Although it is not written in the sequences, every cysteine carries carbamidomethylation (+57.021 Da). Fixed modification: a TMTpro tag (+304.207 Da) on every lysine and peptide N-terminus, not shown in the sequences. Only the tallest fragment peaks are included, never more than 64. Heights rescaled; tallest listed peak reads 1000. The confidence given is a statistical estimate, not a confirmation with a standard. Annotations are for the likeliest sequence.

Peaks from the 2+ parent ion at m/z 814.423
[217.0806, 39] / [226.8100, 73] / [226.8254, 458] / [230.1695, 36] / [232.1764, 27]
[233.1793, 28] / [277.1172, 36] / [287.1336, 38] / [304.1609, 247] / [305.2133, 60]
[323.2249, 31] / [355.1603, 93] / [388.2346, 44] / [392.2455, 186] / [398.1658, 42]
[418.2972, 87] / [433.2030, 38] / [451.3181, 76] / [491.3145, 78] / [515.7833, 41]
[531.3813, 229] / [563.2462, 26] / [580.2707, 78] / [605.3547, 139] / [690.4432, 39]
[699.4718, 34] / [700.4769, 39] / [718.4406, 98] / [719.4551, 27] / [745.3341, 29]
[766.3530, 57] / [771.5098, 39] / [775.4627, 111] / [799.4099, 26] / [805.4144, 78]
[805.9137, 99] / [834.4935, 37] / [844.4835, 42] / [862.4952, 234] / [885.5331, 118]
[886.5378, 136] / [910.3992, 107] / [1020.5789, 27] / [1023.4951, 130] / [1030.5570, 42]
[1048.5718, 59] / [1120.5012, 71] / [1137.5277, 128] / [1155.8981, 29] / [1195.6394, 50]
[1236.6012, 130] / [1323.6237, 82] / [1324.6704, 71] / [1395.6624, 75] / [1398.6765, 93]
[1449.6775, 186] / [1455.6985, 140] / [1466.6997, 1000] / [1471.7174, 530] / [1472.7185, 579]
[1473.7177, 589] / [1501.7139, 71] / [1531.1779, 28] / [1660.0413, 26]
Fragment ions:
y2 +ER: 304.1609
y3 +E: 433.2030
y4 +F: 580.2707
y5 +W: 766.3530
y7 +GS: 910.3992
y8 +L: 1023.4951
y9 +N: 1137.5277
y10 +V: 1236.6012
b1 +S: 392.2455
b2 +V: 491.3145
b3 +N: 605.3547
b4 +L: 718.4406
b5 +G: 775.4627
b6 +S: 862.4952
b7 +W: 1048.5718
b8 +F: 1195.6394
b9 +E: 1324.6704
y2-NH3: 287.1336
y4-NH3: 563.2462
y9-NH3: 1120.5012
b6-H2O: 844.4835
b7-H2O: 1030.5570
a4: 690.4432
a6: 834.4935
a7: 1020.5789
precursor-H2O^2: 805.4144
precursor-NH3^2: 805.9137
intact tag: 305.2133
Peptide candidates:
1) SVNLGSWFEER 99%
PTMs: only the fixed ones; Matched intensity: 32%; Cleavages seen: 9 of 10; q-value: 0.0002; Species: Bdellovibrio bacteriovorus; Observed mass: 1626.831 Da; Order not fixed by the main ion series: E10-R11

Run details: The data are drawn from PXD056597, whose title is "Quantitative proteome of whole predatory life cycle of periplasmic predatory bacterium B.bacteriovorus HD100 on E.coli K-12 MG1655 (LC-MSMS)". The origin of the sample is Bdellovibrio bacteriovorus HD100. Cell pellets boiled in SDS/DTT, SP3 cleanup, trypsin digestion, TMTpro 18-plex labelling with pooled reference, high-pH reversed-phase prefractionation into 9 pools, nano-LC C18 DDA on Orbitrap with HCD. Enzymatic digestion was performed using trypsin. Instrument used: Orbitrap Fusion Lumos.